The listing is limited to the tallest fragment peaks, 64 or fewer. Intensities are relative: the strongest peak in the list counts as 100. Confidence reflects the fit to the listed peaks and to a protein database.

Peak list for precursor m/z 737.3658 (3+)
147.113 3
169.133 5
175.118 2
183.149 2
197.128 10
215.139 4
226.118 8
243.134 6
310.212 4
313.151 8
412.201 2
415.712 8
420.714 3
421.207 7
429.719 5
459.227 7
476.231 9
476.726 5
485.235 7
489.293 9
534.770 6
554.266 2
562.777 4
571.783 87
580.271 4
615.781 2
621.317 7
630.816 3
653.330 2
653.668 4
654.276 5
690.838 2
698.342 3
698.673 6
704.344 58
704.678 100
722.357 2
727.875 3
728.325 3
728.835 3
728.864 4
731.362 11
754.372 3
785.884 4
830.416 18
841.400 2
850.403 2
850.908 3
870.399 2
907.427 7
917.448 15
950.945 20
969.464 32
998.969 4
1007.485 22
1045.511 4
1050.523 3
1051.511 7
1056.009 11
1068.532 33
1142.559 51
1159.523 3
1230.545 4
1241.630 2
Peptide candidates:
1) VPLSNENSQVPQSPEDWRK: firm, 99%
Share of listed intensity explained: 85%
Cleavages seen: 15 of 18
Neutral mass: 2209.076 Da
Stretches of unproven order: P14-D16, W17-R18
Interpreted peaks: y1 = 147.113; y3 = 489.293; y6 = 830.416; y6 2+ = 415.712; y7 = 917.448; y7 2+ = 459.227; y8 = 1045.511; y9 = 1142.559; y9 2+ = 571.783; y10 = 1241.630; y10 2+ = 621.317; y12 2+ = 728.864; y13 2+ = 785.884; y14 2+ = 850.403; y15 2+ = 907.427; y16 2+ = 950.945; y17 2+ = 1007.485; y18 2+ = 1056.009; y18 3+ = 704.344; b2 = 197.128; b3 = 310.212; b7 = 754.372; b8 = 841.400; b9 = 969.464; b10 = 1068.532; y9-H2O 2+ = 562.777; y17-NH3 2+ = 998.969; b10-H2O = 1050.523; b10-NH3 = 1051.511; a2 = 169.133; p-H2O 3+ = 731.362; PQ internal = 226.118; PQS internal = 313.151; PQSPED internal = 654.276; y18 3+ M+1 = 704.678; y14 2+ M+1 = 850.908

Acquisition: Sample details: run type: standard. The spectra were recorded with HCD fragmentation. Source: synthetic peptides.